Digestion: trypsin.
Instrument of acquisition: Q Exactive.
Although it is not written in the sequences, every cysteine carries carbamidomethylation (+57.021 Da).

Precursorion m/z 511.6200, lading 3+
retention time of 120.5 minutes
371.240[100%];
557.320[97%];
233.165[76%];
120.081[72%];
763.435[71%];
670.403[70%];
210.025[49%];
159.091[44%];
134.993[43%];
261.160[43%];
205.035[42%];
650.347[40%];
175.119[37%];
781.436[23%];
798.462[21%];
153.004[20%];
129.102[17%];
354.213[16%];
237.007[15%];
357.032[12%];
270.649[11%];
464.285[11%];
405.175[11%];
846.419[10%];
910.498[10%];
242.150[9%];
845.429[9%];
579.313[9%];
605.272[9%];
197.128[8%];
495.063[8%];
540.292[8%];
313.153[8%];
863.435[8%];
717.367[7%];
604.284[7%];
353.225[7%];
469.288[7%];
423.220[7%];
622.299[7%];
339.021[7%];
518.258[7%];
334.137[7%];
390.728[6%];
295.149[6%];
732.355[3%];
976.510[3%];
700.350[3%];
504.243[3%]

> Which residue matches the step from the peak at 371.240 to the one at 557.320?
The distance between the peaks is 186.080, which fits the residue mass of tryptophan (W), 186.079.

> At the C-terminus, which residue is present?
It is arginine (R).

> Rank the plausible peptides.
QKFSMLQIWPVR - 99%

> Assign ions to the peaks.
y(1) (175.119); y(3) (371.240); y(4) (557.320); y(5) (670.403); y(6) (798.462); b(5) (622.299); y(3)-NH3 (354.213); y(4)-NH3 (540.292); y(4)-NH3^2 (270.649); y(6)-NH3 (781.436); b(2)-H2O^2 (120.081); b(5)-NH3 (605.272); b(7)-H2O (845.429); b(7)-NH3 (846.419); b(7)-H2O^2 (423.220); internal PV (197.128); internal LQ (242.150); Imm-W (159.091)

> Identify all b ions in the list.
b5.

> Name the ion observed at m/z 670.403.
The m/z 670.403 peak is y(5), meaning the last 5 residues (IWPVR), charge 1+.

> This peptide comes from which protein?
V-type proton ATPase catalytic subunit A (vha-13, Q9XW92), residues 190 to 201.